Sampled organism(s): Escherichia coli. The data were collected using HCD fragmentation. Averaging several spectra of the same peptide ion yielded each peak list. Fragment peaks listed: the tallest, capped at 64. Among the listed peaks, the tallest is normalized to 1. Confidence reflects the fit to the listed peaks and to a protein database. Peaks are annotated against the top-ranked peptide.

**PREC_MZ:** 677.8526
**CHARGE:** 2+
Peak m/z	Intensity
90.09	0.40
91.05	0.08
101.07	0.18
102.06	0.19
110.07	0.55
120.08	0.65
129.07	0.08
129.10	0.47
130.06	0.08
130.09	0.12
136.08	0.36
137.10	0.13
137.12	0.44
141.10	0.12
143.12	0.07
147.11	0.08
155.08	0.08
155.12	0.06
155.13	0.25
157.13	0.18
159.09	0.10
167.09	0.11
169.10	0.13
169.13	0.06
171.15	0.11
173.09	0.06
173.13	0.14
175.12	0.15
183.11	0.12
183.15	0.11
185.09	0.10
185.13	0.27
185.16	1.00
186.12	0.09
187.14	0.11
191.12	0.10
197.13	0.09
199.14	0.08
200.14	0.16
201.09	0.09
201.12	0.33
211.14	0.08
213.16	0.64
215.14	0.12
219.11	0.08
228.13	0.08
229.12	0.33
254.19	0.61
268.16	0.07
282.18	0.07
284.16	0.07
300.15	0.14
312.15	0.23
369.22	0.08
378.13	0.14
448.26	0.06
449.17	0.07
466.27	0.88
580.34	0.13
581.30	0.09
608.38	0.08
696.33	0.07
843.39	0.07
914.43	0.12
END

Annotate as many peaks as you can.
mz,ion
102.06,E immonium
120.08,F immonium
137.12,y1-H2O
155.13,y1
185.16,a2
213.16,b2
254.19,y2
300.15,internal-VEA
312.15,internal-PDV
369.22,y3
378.13,internal-FDD
448.26,y4-H2O
449.17,internal-AFDD
466.27,y4
581.30,y5
696.33,y6
843.39,y7
914.43,y8

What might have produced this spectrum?
IVVEAFDDPDVK(+8) - near certain, 99%